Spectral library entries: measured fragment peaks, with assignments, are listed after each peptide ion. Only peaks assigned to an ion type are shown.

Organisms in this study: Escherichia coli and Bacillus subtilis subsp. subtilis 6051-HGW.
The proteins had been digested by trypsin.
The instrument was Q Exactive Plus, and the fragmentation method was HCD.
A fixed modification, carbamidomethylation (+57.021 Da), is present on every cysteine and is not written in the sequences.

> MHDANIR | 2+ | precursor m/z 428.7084
86.097 : 17 = immonium L/I,
104.053 : 43 = immonium M,
110.072 : 46 = immonium H,
175.119 : 15 = y1,
241.111 : 14 = a2,
269.105 : 45 = b2,
363.188 : 100 = y6^2,
473.281 : 31 = y4,
588.308 : 43 = y5
Reliability: 95%

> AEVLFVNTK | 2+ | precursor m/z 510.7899
72.081 : 49 = immonium V,
84.045 : 20 = immonium E-18,
84.081 : 18 = immonium K-17,
86.097 : 45 = immonium L/I,
102.055 : 25 = immonium E,
120.081 : 10 = immonium F,
129.102 : 21 = y1-18,
130.086 : 3 = y1-17,
147.113 : 11 = y1,
173.092 : 61 = a2,
185.165 : 15 = internal-VL-28,
201.087 : 100 = b2,
213.160 : 10 = internal-VL,
216.096 : 3 = internal-NT,
248.161 : 5 = y2,
261.159 : 3 = internal-LF,
300.155 : 26 = b3,
345.178 : 4 = y3-17,
360.230 : 5 = internal-VLF,
362.204 : 18 = y3,
461.269 : 15 = y4,
608.340 : 57 = y5,
721.422 : 33 = y6,
820.484 : 17 = y7
Reliability: 99%